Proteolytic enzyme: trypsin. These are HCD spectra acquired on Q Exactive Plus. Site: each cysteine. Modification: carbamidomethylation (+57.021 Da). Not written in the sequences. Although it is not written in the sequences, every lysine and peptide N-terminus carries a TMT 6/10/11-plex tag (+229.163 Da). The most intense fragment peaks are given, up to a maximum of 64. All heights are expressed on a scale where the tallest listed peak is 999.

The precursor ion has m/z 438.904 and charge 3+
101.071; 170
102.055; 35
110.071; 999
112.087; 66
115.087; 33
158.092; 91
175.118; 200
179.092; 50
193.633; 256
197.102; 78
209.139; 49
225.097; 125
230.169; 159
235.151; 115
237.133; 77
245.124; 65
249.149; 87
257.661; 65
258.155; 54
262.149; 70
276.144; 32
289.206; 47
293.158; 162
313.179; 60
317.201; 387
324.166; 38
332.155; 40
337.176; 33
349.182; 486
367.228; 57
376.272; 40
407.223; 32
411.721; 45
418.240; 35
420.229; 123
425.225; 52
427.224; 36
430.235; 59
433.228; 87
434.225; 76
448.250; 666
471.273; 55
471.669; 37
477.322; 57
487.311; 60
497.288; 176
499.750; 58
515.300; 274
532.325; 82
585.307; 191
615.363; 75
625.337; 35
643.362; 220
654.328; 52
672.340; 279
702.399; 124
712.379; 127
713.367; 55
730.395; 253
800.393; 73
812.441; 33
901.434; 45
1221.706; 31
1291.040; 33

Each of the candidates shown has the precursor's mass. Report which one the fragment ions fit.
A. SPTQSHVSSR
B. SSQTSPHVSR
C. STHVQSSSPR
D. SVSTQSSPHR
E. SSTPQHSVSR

A
For the b and y ions, the match counts are 15 for A, 4 for B, 3 for C, 3 for D and 10 for E.

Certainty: 0.99
What each peak is:
110.071 → immonium H
448.250 → y4
349.182 → y3
317.201 → b1
672.340 → y6
515.300 → b3
730.395 → b5
643.362 → b4
175.118 → y1
585.307 → y5
497.288 → b3-H2O
101.071 → immonium Q
293.158 → y5++
230.169 → intact tag
712.379 → b5-H2O
225.097 → int SH
702.399 → a5
158.092 → y1-NH3
433.228 → prec-NH3+++
197.102 → int SH-CO
237.133 → int HV
434.225 → b6++
615.363 → a4
800.393 → y7
262.149 → y2
112.087 → immonium R-NH3
245.124 → y2-NH3
487.311 → a3
430.235 → y4-H2O
499.750 → y9++
713.367 → b5-NH3
654.328 → y6-H2O
425.225 → b6-H2O++
209.139 → int HV-CO
289.206 → a1
901.434 → y8
332.155 → y3-NH3
324.166 → int SHV